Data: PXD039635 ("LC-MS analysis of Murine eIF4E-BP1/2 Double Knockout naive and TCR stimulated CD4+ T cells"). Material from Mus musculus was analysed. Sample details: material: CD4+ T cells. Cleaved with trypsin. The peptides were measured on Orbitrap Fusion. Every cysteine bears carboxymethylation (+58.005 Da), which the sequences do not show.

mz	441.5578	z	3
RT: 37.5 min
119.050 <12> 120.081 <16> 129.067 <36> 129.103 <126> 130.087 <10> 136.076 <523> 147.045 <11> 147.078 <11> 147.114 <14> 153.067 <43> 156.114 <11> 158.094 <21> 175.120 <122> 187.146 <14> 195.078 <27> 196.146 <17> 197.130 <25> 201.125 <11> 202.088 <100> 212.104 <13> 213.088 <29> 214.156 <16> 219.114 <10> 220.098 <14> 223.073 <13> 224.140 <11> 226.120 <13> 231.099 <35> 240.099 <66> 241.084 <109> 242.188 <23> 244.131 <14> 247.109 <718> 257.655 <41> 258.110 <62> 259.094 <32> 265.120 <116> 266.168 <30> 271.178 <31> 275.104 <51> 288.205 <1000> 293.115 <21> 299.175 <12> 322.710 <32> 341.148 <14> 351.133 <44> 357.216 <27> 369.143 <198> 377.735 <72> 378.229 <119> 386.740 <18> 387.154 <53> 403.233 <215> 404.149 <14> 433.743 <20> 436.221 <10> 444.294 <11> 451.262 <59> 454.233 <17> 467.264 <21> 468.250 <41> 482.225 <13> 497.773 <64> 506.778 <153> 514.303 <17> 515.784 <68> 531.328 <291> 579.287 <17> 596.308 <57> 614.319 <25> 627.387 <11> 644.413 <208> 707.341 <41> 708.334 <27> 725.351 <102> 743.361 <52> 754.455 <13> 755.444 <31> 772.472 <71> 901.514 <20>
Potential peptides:
- EYEEQIKDLR (confidence 99%)
Calculated monoisotopic mass: 1321.6514 Da; Precursor error: +0.1 ppm; Protein: GTPase IMAP family member 4 (Gimap4, Q99JY3); Neutral mass: 1321.652 Da; Order not fixed by the main ion series: E1-Y2
Ions assigned:
175.12  y1
288.21  y2
403.23  y3
531.33  y4
266.17  y4^2
644.41  y5
322.71  y5^2
772.47  y6
386.74  y6^2
901.51  y7
451.26  y7^2
515.78  y8^2
293.12  b2
158.09  y1-NH3
271.18  y2-NH3
514.30  y4-NH3
257.66  y4-NH3^2
627.39  y5-NH3
754.46  y6-H2O
755.44  y6-NH3
377.74  y6-H2O^2
378.23  y6-NH3^2
506.78  y8-H2O^2
275.10  b2-H2O
404.15  b3-H2O
265.12  a2
231.10  EE-CO internal
240.10  EQ-H2O internal
241.08  EE-H2O internal
242.19  IK internal
244.13  KD internal
258.11  EQ internal
259.09  EE internal
357.22  IKD internal
369.14  EEQ-H2O internal
387.15  EEQ internal
136.08  imm(Y)